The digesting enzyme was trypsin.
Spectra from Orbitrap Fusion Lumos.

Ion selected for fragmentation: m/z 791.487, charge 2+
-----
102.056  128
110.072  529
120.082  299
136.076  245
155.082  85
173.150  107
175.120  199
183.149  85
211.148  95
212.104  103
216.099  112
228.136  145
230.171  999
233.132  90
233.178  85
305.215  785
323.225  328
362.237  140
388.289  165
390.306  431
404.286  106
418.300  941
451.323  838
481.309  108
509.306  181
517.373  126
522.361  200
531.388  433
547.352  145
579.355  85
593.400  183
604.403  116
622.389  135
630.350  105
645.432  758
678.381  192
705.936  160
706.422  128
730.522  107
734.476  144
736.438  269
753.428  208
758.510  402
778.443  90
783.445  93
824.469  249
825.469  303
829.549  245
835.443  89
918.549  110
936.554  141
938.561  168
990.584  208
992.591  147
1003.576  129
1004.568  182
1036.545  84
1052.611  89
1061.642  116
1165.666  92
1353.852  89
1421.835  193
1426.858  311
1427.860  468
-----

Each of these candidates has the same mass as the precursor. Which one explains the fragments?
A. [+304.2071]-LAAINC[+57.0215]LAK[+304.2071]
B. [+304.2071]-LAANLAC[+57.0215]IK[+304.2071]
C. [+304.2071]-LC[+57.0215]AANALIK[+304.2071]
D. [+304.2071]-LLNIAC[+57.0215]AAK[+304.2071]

D. The counts of b and y ions that match are 3 for A, 2 for B, 2 for C and 10 for D.

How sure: 0.99
Annotated peaks: 418.300: b1; 451.323: y1; 305.215: cleaved tag; 645.432: b3; 531.388: b2; 390.306: a1; 758.510: b4; 824.469: y5; 829.549: b5; 753.428: y4; 522.361: y2; 593.400: y3; 730.522: a4